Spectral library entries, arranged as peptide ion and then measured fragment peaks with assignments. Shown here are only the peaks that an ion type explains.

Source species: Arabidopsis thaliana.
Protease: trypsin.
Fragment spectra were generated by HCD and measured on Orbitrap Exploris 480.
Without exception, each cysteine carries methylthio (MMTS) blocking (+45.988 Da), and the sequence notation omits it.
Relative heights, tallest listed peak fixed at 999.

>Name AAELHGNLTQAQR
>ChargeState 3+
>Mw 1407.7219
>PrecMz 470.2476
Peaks
143.082   383 (b2)
158.093   48 (y1-17)
175.120   283 (y1)
195.088   87 (int. HG)
200.104   51 (int. QA)
201.088   71 (int. AE)
215.140   61 (int. LT)
223.155   41 (int. LH-28)
230.114   43 (int. TQ)
251.151   95 (int. LH)
272.125   74 (b3)
286.152   108 (y2-17)
303.179   121 (y2)
309.132   68 (int. HGN)
347.170   47 (b7^2)
357.190   48 (y3-17)
362.185   68 (int. ELH-18)
374.216   635 (y3)
380.194   119 (int. ELH)
422.216   80 (int. LHGN)
451.232   50 (int. AELH)
454.241   43 (b9^2)
484.263   108 (y4-18)
485.247   221 (y4-17)
494.274   48 (a5)
502.275   999 (y4)
503.764   99 (y9-18^2)
504.257   114 (b5-18)
512.769   525 (y9^2)
522.269   111 (b5)
569.314   76 (y10^2)
579.293   62 (b6)
586.298   41 (y5-17)
603.323   436 (y5)
624.828   119 (y11-18^2)
633.833   99 (y11^2)
660.840   53 (y12-17^2)
665.339   73 (a7)
669.350   155 (y12^2)
693.333   383 (b7)
716.409   85 (y6)
778.425   67 (a8)
806.418   227 (b8)
830.450   122 (y7)
869.464   54 (y8-18)
870.449   99 (y8-17)
887.472   624 (y8)
889.457   115 (b9-18)
1024.532   102 (y9)
$$$$
Probability correct: 99%

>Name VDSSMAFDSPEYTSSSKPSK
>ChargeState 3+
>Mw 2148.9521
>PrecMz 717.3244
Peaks
120.081   252 (F immonium)
129.103   284 (y1-18)
136.076   435 (Y immonium)
147.113   176 (y1)
175.091   114 (int. MA-28)
187.108   469 (a2)
191.118   199 (int. AF-28)
199.108   96 (int. PE-28)
203.067   149 (int. DS)
203.086   129 (int. MA)
215.103   793 (b2)
219.081   110 (int. SM)
219.114   159 (int. AF)
227.103   229 (int. PE)
234.146   114 (y2)
263.103   204 (int. FD)
272.089   268 (int. DSS-18)
284.126   125 (b3-18)
288.102   201 (int. SSM-18)
290.100   138 (int. DSS)
290.118   114 (int. SMA)
302.135   175 (b3)
306.113   107 (int. SSM)
331.198   746 (y3)
334.140   161 (int. AFD)
350.136   109 (int. FDS)
371.157   180 (b4-18)
377.150   167 (int. SSMA)
390.168   94 (int. PEY)
421.173   129 (int. AFDS)
459.294   141 (y4)
546.326   133 (y5)
605.802   662 (y11^2)
633.360   113 (y6)
640.313   98 (y12-18^2)
649.320   424 (y12^2)
706.833   136 (y13^2)
720.391   447 (y7)
780.369   239 (y14^2)
815.886   292 (y15^2)
821.438   570 (y8)
968.442   129 (y18^2)
984.504   526 (y9)
1113.545   165 (y10)
1210.599   999 (y11)
1297.627   369 (y12)
1412.658   370 (y13)
1559.728   274 (y14)
1630.767   114 (y15)
$$$$
Probability correct: 99%

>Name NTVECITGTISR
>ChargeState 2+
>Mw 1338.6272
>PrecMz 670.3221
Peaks
175.119   87 (y1)
188.103   260 (a2)
198.088   241 (b2-18)
216.099   328 (b2)
262.155   52 (y2)
297.156   164 (b3-18)
315.167   82 (b3)
378.116   49 (int. VEC)
444.209   55 (b4)
533.305   191 (y5)
634.354   441 (y6)
747.438   216 (y7)
896.435   521 (y8)
1007.468   93 (y9-18)
1025.478   999 (y9)
1124.546   415 (y10)
$$$$
Probability correct: 99%

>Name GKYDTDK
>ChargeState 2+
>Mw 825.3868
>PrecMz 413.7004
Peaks
129.103   999 (y1-18)
130.087   91 (y1-17)
136.076   46 (Y immonium)
147.113   138 (y1)
169.098   36 (b2-17)
186.124   155 (b2)
262.141   103 (y2)
279.099   67 (int. YD)
331.178   38 (b3-18)
345.179   43 (y3-18)
349.189   27 (b3)
363.188   171 (y3)
380.145   20 (int. YDT)
385.190   37 (y6^2)
405.189   19 (precursor-17^2)
460.204   19 (y4-18)
478.214   84 (y4)
495.176   30 (int. YDTD)
623.271   59 (y5-18)
641.279   454 (y5)
$$$$
Probability correct: 99%

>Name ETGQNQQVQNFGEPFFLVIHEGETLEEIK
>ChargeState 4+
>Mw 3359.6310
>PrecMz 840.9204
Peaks
120.081   999 (F immonium)
130.086   164 (y1-17)
147.113   342 (y1)
213.088   155 (b2-18)
217.134   198 (int. PF-28)
228.136   181 (int. QV)
234.125   157 (int. NF-28)
243.110   222 (int. QN)
245.130   391 (int. PF)
262.119   150 (int. NF)
392.199   273 (int. PFF)
505.285   259 (int. PFFL)
512.213   139 (b5-18)
592.795   174 (y10^2)
634.345   260 (y16^3)
634.678   347 (y16^3 13C)
640.277   227 (b6-18)
641.261   231 (b6-17)
755.402   153 (y13^2)
786.341   274 (b7)
828.946   256 (y14^2)
829.449   325 (y14^2 13C)
861.460   185 (y7)
868.388   191 (b8-17)
885.419   250 (b8)
918.479   378 (y8)
951.013   857 (y16^2)
1044.039   240 (y18^2)
1044.546   456 (y18^2 13C)
1047.519   250 (y9)
1117.576   225 (y19^2)
1184.584   548 (y10)
1297.676   482 (y11)
1396.742   345 (y12)
$$$$
Probability correct: 90%

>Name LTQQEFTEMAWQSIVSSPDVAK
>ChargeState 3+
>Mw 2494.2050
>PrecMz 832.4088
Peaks
129.102   174 (y1-18)
147.113   135 (y1)
159.092   999 (W immonium)
198.088   178 (int. QS-18)
201.124   124 (y2-17)
213.088   113 (int. PD)
216.099   155 (int. QS)
218.151   84 (y2)
230.114   95 (int. TQ)
258.125   124 (int. AW)
311.172   79 (int. QSI-18)
312.155   156 (int. PDV)
315.147   178 (int. WQ)
317.220   72 (y3)
329.183   128 (int. QSI)
529.300   403 (y5)
600.301   98 (b5)
616.333   286 (y6)
703.365   509 (y7)
747.373   99 (b6)
802.434   784 (y8)
915.516   294 (y9)
959.459   116 (b8-18)
977.461   274 (b8)
1002.549   670 (y10)
1161.536   112 (b10-18)
1179.538   168 (b10)
$$$$
Probability correct: 99%